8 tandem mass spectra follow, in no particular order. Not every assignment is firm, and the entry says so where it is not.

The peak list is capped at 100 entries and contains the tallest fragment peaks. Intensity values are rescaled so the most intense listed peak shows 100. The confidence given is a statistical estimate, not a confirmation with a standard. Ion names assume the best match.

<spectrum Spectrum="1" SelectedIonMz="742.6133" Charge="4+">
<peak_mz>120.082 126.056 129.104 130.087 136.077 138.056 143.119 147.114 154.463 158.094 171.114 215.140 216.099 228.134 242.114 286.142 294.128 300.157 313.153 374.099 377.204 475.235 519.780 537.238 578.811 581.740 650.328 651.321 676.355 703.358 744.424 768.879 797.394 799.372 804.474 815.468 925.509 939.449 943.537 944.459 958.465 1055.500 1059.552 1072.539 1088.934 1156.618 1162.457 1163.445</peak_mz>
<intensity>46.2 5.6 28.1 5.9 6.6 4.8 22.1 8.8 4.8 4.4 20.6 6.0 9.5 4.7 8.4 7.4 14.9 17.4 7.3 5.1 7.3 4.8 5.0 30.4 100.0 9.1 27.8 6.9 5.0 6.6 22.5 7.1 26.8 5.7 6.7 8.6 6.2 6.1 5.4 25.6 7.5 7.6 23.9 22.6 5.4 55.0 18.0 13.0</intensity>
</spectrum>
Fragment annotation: 147.114 [y1] | 377.204 [y3] | 537.238 [y4] | 650.328 [y5] | 797.394 [y6] | 944.459 [y7] | 1072.539 [y8] | 804.474 [b8] | 519.780 [b10 2+] | 676.355 [b14 2+] | 768.879 [b16 2+] | 129.104 [y1-H2O] | 130.087 [y1-NH3] | 1055.500 [y8-NH3] | 703.358 [b15-NH3 2+] | 939.449 [b20-H2O 2+] | 313.153 [int TGPG] | 120.082 [F immonium]
Leading candidate: KHTGPGILSM(ox)ANAGANTNGSQFFIC(cam)TEK - high
PTMs: oxidation on M10 and carbamidomethylation on C25; Calculated mass: 2966.4015 Da; Error: +7.6 ppm; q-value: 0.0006; Neutral mass: 2966.424 Da; Residues whose order the peaks leave open: K1-L8, S9-M10, A11-G14, A15-N16, T17-S20, T26-E27

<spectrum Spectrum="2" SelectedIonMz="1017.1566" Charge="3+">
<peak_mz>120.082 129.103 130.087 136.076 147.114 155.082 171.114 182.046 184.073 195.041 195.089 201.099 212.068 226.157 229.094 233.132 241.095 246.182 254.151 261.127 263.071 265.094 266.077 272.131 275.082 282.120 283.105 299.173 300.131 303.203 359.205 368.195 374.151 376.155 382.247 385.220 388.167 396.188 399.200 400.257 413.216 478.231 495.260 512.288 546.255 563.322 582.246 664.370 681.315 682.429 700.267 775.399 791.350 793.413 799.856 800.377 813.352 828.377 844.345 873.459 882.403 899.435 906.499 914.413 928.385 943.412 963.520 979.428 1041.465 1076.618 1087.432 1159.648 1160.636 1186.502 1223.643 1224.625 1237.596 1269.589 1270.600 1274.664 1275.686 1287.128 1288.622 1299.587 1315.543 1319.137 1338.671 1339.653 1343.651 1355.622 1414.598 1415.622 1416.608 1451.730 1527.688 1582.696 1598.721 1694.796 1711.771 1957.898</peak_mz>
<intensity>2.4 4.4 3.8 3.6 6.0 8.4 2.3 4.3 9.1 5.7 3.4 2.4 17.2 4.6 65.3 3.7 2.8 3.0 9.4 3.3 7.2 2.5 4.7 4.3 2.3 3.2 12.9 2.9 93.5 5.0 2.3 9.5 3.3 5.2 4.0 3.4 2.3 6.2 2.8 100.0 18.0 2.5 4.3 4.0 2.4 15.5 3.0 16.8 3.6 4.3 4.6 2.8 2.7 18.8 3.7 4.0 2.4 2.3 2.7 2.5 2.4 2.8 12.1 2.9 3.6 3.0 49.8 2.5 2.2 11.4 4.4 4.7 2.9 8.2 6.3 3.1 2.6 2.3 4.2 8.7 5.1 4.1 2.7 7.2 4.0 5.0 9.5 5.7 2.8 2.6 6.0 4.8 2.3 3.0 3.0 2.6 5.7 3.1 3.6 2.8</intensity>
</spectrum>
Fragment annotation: 147.114 [y1] | 246.182 [y2] | 303.203 [y3] | 400.257 [y4] | 563.322 [y5] | 664.370 [y6] | 793.413 [y7] | 906.499 [y8] | 963.520 [y9] | 1076.618 [y10] | 1223.643 [y11] | 1338.671 [y12] | 1451.730 [y13] | 1269.589 [y22 2+] | 1319.137 [y23 2+] | 229.094 [b2] | 300.131 [b3] | 413.216 [b4] | 512.288 [b5] | 899.435 [b8] | 1355.622 [b12] | 1598.721 [b14] | 799.856 [b14 2+] | 1711.771 [b15] | 129.103 [y1-H2O] | 130.087 [y1-NH3] | 382.247 [y4-H2O] | 775.399 [y7-H2O] | 1159.648 [y11-CH4SO] | 1274.664 [y12-CH4SO] | 1237.596 [y22-CH4SO 2+] | 1287.128 [y23-CH4SO 2+] | 212.068 [b2-NH3] | 282.120 [b3-H2O] | 283.105 [b3-NH3] | 396.188 [b4-NH3] | 495.260 [b5-NH3] | 791.350 [b14-NH3 2+] | 201.099 [a2] | 385.220 [a4] | 155.082 [int PG] | 171.114 [int IG] | 195.089 [int GH] | 233.132 [int M(ox)L-CO] | 254.151 [int PGV] | 261.127 [int M(ox)L] | 263.071 [int DM(ox)] | 275.082 [int C(cam)N] | 299.173 [int NAI] | 374.151 [int VC(cam)N] | 376.155 [int IDM(ox)] | 388.167 [int C(cam)NI] | 120.082 [F immonium] | 136.076 [Y immonium]
Leading candidate: NNAIVC(cam)NIGHFDNEIDM(ox)LGLETYPGVK - very high
PTMs: carbamidomethylation on C6 and oxidation on M17; Calculated mass: 3048.4321 Da; Error: +5.2 ppm; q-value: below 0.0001; Neutral mass: 3048.448 Da; Residues whose order the peaks leave open: C6-I8, G9-D12, N13-E14

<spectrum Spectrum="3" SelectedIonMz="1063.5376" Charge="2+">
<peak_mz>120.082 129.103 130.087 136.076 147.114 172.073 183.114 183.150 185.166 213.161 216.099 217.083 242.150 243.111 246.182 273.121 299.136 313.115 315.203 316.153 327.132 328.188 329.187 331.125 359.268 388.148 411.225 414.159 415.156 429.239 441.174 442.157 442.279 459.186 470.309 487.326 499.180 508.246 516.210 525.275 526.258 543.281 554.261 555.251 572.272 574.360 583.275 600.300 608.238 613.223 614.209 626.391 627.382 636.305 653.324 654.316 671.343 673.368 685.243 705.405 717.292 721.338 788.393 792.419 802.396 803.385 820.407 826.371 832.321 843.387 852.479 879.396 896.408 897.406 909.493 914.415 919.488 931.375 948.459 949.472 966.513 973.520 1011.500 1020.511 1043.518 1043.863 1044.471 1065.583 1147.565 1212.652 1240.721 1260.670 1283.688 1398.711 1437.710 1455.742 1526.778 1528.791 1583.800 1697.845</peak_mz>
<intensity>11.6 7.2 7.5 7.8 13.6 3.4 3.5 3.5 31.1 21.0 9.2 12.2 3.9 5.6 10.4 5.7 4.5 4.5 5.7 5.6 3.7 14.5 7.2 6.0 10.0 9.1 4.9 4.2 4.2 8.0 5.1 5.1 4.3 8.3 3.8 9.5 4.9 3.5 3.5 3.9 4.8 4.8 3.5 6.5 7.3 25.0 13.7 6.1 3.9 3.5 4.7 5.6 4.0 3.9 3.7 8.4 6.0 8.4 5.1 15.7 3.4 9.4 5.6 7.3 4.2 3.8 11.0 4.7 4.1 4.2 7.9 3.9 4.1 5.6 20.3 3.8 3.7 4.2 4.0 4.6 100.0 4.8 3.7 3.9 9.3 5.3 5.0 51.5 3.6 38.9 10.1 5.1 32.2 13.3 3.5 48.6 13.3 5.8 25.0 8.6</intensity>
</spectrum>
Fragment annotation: 147.114 [y1] | 246.182 [y2] | 359.268 [y3] | 487.326 [y4] | 574.360 [y5] | 705.405 [y6] | 909.493 [y8] | 966.513 [y9] | 1065.583 [y10] | 1212.652 [y11] | 1283.688 [y12] | 1398.711 [y13] | 1455.742 [y14] | 1526.778 [y15] | 1583.800 [y16] | 1697.845 [y17] | 213.161 [b2] | 328.188 [b3] | 429.239 [b4] | 543.281 [b5] | 600.300 [b6] | 671.343 [b7] | 843.387 [b9] | 129.103 [y1-H2O] | 130.087 [y1-NH3] | 948.459 [y19-H2O 2+] | 411.225 [b4-H2O] | 525.275 [b5-H2O] | 526.258 [b5-NH3] | 583.275 [b6-NH3] | 653.324 [b7-H2O] | 654.316 [b7-NH3] | 826.371 [b9-NH3] | 897.406 [b10-NH3] | 1044.471 [b11-NH3] | 185.166 [a2] | 172.073 [int NG] | 216.099 [int TN] | 217.083 [int DT] | 242.150 [int QL] | 243.111 [int NGA] | 273.121 [int TNG] | 313.115 [int DTN-H2O] | 316.153 [int VDT] | 329.187 [int SQL] | 331.125 [int DTN] | 388.148 [int DTNG] | 120.082 [F immonium]
Leading candidate: LVDTNGAGDAFVGGFMSQLVK - very high
PTMs: none; Calculated mass: 2125.0514 Da; Error: +4.4 ppm; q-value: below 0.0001; Neutral mass: 2125.061 Da; Residues whose order the peaks leave open: L1-V2, G14-F15

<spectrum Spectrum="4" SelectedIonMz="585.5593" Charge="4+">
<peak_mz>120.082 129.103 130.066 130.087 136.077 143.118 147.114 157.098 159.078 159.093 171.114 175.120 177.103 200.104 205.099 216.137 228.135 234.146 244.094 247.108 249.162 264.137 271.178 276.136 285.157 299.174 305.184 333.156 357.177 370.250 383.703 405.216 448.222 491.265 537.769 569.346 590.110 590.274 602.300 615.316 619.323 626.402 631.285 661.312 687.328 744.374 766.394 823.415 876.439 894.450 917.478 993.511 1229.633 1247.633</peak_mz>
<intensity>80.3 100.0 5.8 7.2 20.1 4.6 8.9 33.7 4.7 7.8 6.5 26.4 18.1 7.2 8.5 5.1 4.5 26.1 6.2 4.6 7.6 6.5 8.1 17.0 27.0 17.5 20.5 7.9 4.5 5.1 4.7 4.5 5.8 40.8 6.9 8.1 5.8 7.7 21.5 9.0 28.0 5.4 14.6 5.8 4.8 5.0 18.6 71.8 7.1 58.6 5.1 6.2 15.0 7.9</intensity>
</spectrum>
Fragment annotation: 147.114 [y1] | 234.146 [y2] | 305.184 [y3] | 491.265 [y4] | 619.323 [y5] | 766.394 [y6] | 383.703 [y6 2+] | 823.415 [y7] | 894.450 [y8] | 157.098 [b2] | 285.157 [b3] | 448.222 [b4] | 917.478 [b8] | 1247.633 [b11] | 130.087 [y1-NH3] | 216.137 [y2-H2O] | 602.300 [y5-NH3] | 876.439 [y8-H2O] | 1229.633 [b11-H2O] | 615.316 [b11-H2O 2+] | 129.103 [a2] | 143.118 [int VA-CO] | 159.078 [int AS] | 171.114 [int VA] | 177.103 [int GF-CO] | 205.099 [int GF] | 228.135 [int VQ] | 244.094 [int NE] | 276.136 [int FQ] | 333.156 [int GFQ] | 357.177 [int LNE] | 405.216 [int QYL] | 120.082 [F immonium] | 136.077 [Y immonium] | 159.093 [W immonium]
Leading candidate: GVQYLNEIKDSVVAGFQWASK - very high
PTMs: none; Calculated mass: 2338.1957 Da; Error: +5.3 ppm; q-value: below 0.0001; Neutral mass: 2338.208 Da; Residues whose order the peaks leave open: G1-V2, L5-I8, K9-S11

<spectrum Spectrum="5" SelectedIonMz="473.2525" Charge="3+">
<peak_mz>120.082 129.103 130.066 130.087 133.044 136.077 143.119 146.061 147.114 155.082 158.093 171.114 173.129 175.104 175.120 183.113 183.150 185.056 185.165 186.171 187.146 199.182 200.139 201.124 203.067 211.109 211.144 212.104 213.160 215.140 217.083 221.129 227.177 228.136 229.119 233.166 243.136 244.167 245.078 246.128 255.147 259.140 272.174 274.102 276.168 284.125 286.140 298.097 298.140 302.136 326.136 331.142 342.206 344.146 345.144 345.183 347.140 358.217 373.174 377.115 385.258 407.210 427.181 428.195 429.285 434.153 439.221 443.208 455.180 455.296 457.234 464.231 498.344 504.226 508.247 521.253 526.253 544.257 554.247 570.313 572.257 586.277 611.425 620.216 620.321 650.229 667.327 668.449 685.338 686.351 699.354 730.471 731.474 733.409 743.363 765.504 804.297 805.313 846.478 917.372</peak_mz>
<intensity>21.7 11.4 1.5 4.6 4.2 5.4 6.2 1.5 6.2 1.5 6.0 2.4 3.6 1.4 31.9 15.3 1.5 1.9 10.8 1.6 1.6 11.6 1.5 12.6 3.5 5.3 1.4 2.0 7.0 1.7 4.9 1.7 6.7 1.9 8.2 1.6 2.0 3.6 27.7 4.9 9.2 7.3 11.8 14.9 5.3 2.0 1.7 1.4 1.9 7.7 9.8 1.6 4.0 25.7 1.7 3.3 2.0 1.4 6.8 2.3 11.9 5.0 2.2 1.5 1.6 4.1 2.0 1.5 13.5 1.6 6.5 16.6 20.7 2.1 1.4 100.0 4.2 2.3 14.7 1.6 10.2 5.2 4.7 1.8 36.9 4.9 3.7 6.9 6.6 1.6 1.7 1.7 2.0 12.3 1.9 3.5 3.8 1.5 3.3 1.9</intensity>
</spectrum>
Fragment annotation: 175.120 [y1] | 276.168 [y2] | 407.210 [y3] | 464.231 [y4] | 521.253 [y5] | 620.321 [y6] | 733.409 [y7] | 229.119 [b2] | 344.146 [b3] | 572.257 [b5] | 685.338 [b6] | 158.093 [y1-NH3] | 259.140 [y2-NH3] | 504.226 [y5-NH3] | 211.109 [b2-H2O] | 326.136 [b3-H2O] | 455.180 [b4-H2O] | 554.247 [b5-H2O] | 667.327 [b6-H2O] | 201.124 [a2] | 185.165 [int VL-CO] | 199.182 [int LL-CO] | 213.160 [int VL] | 217.083 [int DE-CO] | 227.177 [int LL] | 245.078 [int DE] | 342.206 [int EVL] | 347.140 [int GGMT] | 457.234 [int DEVL]
Leading candidate: EVDEVLLVGGMTR - very high
PTMs: none; Calculated mass: 1416.7283 Da; Error: +5.2 ppm; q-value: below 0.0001; Neutral mass: 1416.736 Da; Residues whose order the peaks leave open: E1-V2, E4-V5

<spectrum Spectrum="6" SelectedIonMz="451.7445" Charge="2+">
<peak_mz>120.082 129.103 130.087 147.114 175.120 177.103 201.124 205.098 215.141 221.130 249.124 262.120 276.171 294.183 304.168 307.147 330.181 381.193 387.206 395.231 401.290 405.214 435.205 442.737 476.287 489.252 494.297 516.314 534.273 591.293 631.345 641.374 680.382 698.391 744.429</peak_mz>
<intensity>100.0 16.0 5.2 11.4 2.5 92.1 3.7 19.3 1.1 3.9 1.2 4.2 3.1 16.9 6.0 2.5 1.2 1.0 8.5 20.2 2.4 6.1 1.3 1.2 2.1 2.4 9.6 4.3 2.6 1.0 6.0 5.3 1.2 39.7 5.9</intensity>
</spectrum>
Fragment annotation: 147.114 [y1] | 294.183 [y2] | 395.231 [y3] | 494.297 [y4] | 641.374 [y5] | 698.391 [y6] | 205.098 [b2] | 262.120 [b3] | 129.103 [y1-H2O] | 130.087 [y1-NH3] | 276.171 [y2-H2O] | 476.287 [y4-H2O] | 680.382 [y6-H2O] | 591.293 [b6-H2O] | 177.103 [a2] | 442.737 [precursor-H2O 2+] | 201.124 [int VT] | 221.130 [int TF-CO] | 249.124 [int TF] | 304.168 [int GFV] | 405.214 [int GFVT] | 120.082 [F immonium]
Leading candidate: GFGFVTFK - very high
PTMs: none; Calculated mass: 901.4698 Da; Error: +5.2 ppm; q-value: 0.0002; Neutral mass: 901.474 Da; Residues whose order the peaks leave open: G1-F2

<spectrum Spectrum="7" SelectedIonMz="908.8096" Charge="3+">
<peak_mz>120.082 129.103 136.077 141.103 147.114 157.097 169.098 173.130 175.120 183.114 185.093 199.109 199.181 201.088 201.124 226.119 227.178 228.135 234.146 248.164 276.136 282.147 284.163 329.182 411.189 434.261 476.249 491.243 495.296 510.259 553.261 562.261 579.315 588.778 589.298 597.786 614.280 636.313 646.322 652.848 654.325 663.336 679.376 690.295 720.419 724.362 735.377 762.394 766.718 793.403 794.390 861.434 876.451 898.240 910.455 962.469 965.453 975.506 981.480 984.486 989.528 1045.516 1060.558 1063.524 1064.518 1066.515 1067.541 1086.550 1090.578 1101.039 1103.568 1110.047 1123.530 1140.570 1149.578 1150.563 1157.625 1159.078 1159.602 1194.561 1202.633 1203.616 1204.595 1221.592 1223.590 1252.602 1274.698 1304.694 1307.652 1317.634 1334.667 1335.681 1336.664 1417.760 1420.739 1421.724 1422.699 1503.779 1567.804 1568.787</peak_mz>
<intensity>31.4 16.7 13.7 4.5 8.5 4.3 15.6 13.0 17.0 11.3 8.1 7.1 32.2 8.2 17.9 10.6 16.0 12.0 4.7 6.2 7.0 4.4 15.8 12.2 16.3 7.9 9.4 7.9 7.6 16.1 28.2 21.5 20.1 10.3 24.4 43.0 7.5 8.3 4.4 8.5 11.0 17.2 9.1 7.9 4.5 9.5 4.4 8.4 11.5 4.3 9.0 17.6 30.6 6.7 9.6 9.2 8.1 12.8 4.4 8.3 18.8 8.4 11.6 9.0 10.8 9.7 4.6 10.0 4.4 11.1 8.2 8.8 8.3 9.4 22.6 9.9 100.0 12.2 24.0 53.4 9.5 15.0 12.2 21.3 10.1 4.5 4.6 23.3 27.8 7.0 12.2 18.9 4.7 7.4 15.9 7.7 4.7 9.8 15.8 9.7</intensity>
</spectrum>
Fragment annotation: 147.114 [y1] | 248.164 [y2] | 434.261 [y4] | 663.336 [y6] | 762.394 [y7] | 876.451 [y8] | 989.528 [y9] | 1060.558 [y10] | 1157.625 [y11] | 579.315 [y11 2+] | 1304.694 [y12] | 652.848 [y12 2+] | 1417.760 [y13] | 965.453 [b7] | 1066.515 [b8] | 1123.530 [b9] | 562.261 [b9 2+] | 1194.561 [b10] | 597.786 [b10 2+] | 1307.652 [b11] | 654.325 [b11 2+] | 1420.739 [b12] | 1567.804 [b13] | 129.103 [y1-H2O] | 553.261 [b9-H2O 2+] | 588.778 [b10-H2O 2+] | 141.103 [int PA-CO] | 169.098 [int PA] | 173.130 [int VT-CO] | 183.114 [int VT-H2O] | 199.181 [int LL-CO] | 201.124 [int VT] | 227.178 [int LL] | 228.135 [int IN] | 495.296 [int PAINV] | 120.082 [F immonium] | 136.077 [Y immonium]
Leading candidate: RLYQM(ox)QETGALLFPAINVNDSVTK - very high
PTMs: oxidation on M5; Calculated mass: 2723.3953 Da; Error: +4.3 ppm; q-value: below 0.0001; Neutral mass: 2723.407 Da; Residues whose order the peaks leave open: R1-E7, N19-D20, S21-V22

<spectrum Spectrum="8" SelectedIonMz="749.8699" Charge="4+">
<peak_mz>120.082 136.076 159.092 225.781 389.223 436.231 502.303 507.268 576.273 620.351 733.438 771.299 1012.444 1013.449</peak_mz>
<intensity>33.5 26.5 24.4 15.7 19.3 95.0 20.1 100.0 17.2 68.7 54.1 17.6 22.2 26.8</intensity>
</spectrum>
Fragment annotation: 436.231 [y4] | 507.268 [y5] | 620.351 [y6] | 733.438 [y7] | 502.303 [b5] | 120.082 [F immonium] | 136.076 [Y immonium]
Leading candidate: IAAFVPNDGC(cam)LNYIEENDEVLIAGFGR - low
Neutral mass: 2995.450 Da

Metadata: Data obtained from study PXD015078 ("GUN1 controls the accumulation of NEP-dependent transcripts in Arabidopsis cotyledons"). Material from Arabidopsis thaliana was analysed. Soluble protein extracts from 6-day-old seedlings grown on plates with or without the plastid translation inhibitor lincomycin were analysed by DDA proteomics to find chloroplast transit peptide fragments. Wild type and gun1 mutants were compared; the runs here are wild type (Col-0) only. Digested with trypsin. Instrument for these spectra: Q Exactive.